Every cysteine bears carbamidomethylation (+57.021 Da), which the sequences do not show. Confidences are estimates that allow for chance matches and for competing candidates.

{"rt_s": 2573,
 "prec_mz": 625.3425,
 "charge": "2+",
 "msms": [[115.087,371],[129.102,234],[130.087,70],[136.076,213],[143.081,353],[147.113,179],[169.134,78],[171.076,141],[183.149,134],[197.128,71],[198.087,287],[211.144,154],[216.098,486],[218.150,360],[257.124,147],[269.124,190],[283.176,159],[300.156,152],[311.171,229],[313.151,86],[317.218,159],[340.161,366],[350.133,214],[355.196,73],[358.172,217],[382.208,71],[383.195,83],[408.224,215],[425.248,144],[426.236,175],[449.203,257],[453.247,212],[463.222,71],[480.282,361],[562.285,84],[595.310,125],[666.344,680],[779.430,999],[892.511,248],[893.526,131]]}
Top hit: AANTLIADYVAK
Probability: 0.99
Other contenders: -
Elemental formula: C56H92N14O18; Protein match: Collectin-10 (COLEC10, Q9Y6Z7)
Matched peaks:
ion	m/z
y1	147.113
y2	218.150
y3	317.218
y4	480.282
y5	595.310
y6	666.344
y7	779.430
y8	892.511
b2	143.081
b3	257.124
b4	358.172
y1-H2O	129.102
y1-NH3	130.087
b4-H2O	340.161
b5-H2O	453.247
a2	115.087
internal-NT-H2O	198.087
internal-NT	216.098
internal-IAD	300.156
internal-ADY	350.133
internal-ADYV	449.203
internal-IADY	463.222
immonium Y	136.076

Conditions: The sample was prepared from Homo sapiens. Precursor fragmentation: HCD.